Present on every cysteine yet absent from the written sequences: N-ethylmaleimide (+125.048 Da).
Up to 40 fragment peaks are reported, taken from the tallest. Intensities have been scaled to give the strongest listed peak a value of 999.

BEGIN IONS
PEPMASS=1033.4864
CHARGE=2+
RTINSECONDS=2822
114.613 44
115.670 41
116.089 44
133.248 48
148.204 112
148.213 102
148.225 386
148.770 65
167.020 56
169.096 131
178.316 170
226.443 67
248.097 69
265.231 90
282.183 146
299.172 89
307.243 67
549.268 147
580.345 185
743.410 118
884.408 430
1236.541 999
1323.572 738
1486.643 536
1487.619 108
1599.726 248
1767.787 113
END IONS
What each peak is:
549.268  y5
1236.541  y12
1323.572  y13 +S
1486.643  y14 +Y
1599.726  y15 +L
1767.787  y17 +PA
884.408  y17^2
299.172  b3 +LGQ
580.345  b6 +PAL
743.410  b7 +Y
169.096  internal PA
282.183  internal PAL
Rank 1: LGQPALYSPSSTAEDAESSR
Conf.: highly likely
Next best: none in contention
Chemical formula: C86H136N24O35
Calculated mass: 2064.9600 Da
Error: -0.8 ppm
Cleavages seen: 6 of 19
Precursor neutral mass: 2064.958 Da
Order not shown by the fragments: L1-Q3, P4-A5, P9-D15, A16-R20

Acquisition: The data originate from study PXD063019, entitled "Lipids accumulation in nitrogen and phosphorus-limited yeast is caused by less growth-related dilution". The study covers Yarrowia lipolytica and Rhodotorula toruloides. The sample: strain: IFO0880; material: cells; method: label-free data-dependent acquisition, Orbitrap Fusion Lumos. enzyme=trypsin. Note that fragmentation was by HCD.